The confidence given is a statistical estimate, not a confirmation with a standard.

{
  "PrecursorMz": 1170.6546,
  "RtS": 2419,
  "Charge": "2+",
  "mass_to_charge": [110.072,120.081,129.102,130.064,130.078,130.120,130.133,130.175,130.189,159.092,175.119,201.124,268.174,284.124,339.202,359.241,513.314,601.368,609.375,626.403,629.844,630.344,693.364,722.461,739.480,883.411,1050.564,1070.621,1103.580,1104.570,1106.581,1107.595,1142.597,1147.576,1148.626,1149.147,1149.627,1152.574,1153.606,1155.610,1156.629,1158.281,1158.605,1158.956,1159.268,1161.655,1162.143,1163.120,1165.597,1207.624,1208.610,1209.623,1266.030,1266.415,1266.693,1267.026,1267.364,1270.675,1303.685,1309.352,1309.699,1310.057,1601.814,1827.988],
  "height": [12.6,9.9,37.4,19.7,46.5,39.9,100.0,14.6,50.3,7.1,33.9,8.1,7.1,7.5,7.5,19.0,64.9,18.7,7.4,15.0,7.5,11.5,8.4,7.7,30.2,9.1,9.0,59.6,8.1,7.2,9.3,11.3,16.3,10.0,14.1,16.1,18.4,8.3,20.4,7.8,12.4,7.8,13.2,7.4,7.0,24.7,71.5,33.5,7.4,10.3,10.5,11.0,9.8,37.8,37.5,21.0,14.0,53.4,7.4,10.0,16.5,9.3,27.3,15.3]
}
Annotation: {"175.12": "y1", "268.17": "b2-NH3", "359.24": "y3", "513.31": "b4", "601.37": "y5", "609.38": "b5-NH3", "626.40": "b5", "722.46": "b6-NH3", "739.48": "b6", "1070.62": "y10", "1161.66": "p-H2O^2", "1162.14": "p-NH3^2", "1270.68": "b11", "1601.81": "y15", "1827.99": "y17"}
Leading candidate: KRLDIIPSTMDLAGVEIELAR, probability 90%
Modifications: none; Theoretical neutral mass: 2339.2883 Da; Share of listed intensity explained: 35%; Bonds covered: 7 of 20; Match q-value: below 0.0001; Protein match: Cobyrinic acid ac-diamide synthase (Amuc_0079, B2ULD5); Observed mass: 2339.295 Da

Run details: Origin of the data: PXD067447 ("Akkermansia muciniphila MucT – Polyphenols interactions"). Sample organism: Akkermansia muciniphila ATCC BAA-835. Conditions of this sample: strain: MucT (ATCC BAA-835); material: cells; medium: basal medium; treatment: vehicle control; time: 21 h. The sample was digested using trypsin. Spectra were recorded on Orbitrap Exploris 480 using HCD fragmentation.